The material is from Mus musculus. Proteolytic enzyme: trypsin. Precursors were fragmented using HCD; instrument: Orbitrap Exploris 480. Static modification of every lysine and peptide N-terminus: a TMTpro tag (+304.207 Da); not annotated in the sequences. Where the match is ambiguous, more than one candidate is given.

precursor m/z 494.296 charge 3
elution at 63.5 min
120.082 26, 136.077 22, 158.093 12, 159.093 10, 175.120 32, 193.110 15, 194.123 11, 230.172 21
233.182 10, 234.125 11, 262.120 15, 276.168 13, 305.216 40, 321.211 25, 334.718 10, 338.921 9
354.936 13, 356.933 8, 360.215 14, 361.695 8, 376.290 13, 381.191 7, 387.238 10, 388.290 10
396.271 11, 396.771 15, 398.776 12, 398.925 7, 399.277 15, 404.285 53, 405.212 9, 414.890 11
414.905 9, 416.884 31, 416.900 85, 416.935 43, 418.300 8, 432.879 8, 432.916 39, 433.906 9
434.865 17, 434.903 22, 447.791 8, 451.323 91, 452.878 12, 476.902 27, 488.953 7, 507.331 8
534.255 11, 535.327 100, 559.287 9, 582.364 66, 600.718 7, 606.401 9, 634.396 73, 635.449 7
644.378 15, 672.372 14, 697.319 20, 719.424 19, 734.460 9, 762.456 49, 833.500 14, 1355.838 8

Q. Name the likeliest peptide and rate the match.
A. VMVQHMK (95%)

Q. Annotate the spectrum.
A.
ion	m/z
whole tag	305.216
y3++	360.215
a1+	376.290
b1+	404.285
y1+	451.323
a2+	507.331
b2+	535.327
y2+	582.364
a3+	606.401
b3+	634.396
y3+	719.424
a4+	734.460
b4+	762.456

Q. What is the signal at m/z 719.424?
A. That's y3+ at m/z 719.424, in other words the last 3 residues (HMK), charge 1+.

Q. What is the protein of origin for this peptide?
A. Inactive phospholipase C-like protein 2 (Plcl2, Q8K394), residues 531 to 537.

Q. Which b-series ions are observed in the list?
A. b1, b2, b3 and b4.